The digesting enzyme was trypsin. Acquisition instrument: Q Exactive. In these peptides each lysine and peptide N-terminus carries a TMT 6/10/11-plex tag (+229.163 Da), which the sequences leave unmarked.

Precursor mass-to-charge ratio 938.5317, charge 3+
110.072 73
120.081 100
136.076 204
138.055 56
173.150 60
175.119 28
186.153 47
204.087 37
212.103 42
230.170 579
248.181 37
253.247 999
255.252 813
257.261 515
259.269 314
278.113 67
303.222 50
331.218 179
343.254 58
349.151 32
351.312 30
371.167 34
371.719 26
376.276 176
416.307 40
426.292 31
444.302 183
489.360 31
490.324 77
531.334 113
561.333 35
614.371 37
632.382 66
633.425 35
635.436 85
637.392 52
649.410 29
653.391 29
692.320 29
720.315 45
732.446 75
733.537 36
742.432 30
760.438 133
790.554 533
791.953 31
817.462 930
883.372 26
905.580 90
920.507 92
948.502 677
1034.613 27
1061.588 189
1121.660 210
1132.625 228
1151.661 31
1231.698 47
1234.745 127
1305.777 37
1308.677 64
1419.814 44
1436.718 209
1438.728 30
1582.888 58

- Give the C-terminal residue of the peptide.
  Residue: lysine (K).

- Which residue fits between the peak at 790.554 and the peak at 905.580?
  Subtraction gives 115.026, which matches the residue mass of aspartate (D) (115.027).

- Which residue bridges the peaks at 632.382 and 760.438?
  Gap of 128.056 observed, consistent with residue mass 128.059 for glutamine (Q).

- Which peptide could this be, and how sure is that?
  TISTQGMLAVYNALSEDGKK, 0.99

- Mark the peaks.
  y1 +K (376.276); y2 +K (733.537); y3 +G (790.554); y4 +D (905.580); y5 +E (1034.613); y6 +S (1121.660); y6++ (561.333); y7 +L (1234.745); y8 +A (1305.777); y8++ (653.391); y9 +N (1419.814); y10 +Y (1582.888); y10++ (791.953); b1 +T (331.218); b2 +I (444.302); b3 +S (531.334); b4 +T (632.382); b5 +Q (760.438); b6 +G (817.462); b7 +M (948.502); b8 +L (1061.588); b9 +A (1132.625); b10 +V (1231.698); b2-H2O (426.292); b4-H2O (614.371); b5-H2O (742.432); a1 (303.222); a2 (416.307); a5 (732.446); a7 (920.507); int. YN (278.113); int. YNA (349.151); imm. Y (136.076); tag ion (230.170)